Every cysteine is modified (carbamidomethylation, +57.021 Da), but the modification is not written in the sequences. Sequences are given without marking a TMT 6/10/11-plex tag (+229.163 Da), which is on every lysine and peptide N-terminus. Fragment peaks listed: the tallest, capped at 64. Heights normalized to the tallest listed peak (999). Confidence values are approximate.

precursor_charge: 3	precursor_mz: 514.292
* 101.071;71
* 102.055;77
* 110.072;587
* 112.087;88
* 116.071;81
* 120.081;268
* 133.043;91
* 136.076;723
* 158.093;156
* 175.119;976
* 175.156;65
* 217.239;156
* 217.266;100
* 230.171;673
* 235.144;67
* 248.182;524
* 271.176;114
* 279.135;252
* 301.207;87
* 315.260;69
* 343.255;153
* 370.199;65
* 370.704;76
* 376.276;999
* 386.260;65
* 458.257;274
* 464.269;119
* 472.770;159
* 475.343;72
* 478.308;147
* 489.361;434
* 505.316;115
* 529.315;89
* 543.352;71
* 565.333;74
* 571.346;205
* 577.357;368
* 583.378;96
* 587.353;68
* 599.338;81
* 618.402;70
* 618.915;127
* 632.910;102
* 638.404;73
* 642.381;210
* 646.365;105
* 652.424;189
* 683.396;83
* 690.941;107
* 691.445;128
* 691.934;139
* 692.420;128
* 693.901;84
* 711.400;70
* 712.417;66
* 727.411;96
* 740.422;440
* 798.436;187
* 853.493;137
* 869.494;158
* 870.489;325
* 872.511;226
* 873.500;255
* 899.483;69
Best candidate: NNLASCYLK - 99%
PTMs: only the fixed ones | Elemental formula: C62[13C]8H115N15[15N]2O19S | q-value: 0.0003 | Observed mass: 1539.854 Da | Residues the ladder does not order: S5-C6
Annotated peaks: 133.043 (imm C(cam)), 136.076 (imm Y), 230.171 (whole tag), 376.276 (y(1)), 458.257 (b(2)), 489.361 (y(2)), 543.352 (a(3)), 571.346 (b(3)), 599.338 (y(8)++), 642.381 (b(4)), 652.424 (y(3)), 711.400 (b(5)-H2O), 899.483 (y(5))

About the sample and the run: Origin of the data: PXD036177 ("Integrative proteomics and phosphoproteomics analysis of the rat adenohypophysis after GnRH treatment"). This one is from Rattus norvegicus. Conditions of this sample: material: adenohypophysis; multiplexed conditions: negative control and GnRH (gonadorelin) treated. Digested with trypsin. For these measurements the instrument was Q Exactive HF and fragmentation was done by HCD.